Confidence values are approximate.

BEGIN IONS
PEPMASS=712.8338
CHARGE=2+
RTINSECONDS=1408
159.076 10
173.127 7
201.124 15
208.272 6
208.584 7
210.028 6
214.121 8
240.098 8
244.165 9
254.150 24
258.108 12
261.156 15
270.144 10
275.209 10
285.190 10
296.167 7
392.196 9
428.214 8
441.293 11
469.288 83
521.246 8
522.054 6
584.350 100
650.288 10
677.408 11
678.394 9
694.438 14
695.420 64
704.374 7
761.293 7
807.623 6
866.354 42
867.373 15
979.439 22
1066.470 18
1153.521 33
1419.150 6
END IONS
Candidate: GTISSISEEEMNK - near certain, 99%
Modifications: none
Chemical formula: C57H97N15O25S
Monoisotopic mass: 1423.6501 Da
Share of listed intensity explained: 27%
Bond coverage: 8 of 12
Neutral mass: 1423.653 Da
Stretches of unproven order: G1-T2, I3-S4, S7-E8, N12-K13
Marked peaks: [(261.16, "y2+"), (392.20, "y3+"), (521.25, "y4+"), (650.29, "y5+"), (866.35, "y7+"), (979.44, "y8+"), (1066.47, "y9+"), (159.08, "b2+"), (254.15, "b3-H2O+"), (428.21, "b5-H2O+"), (244.17, "a3+")]

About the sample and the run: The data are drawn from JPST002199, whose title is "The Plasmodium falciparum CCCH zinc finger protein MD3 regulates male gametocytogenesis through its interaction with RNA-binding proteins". Experimental condition: organism: Plasmodium falciparum. Protease used: trypsin. Tandem mass spectra were obtained by HCD.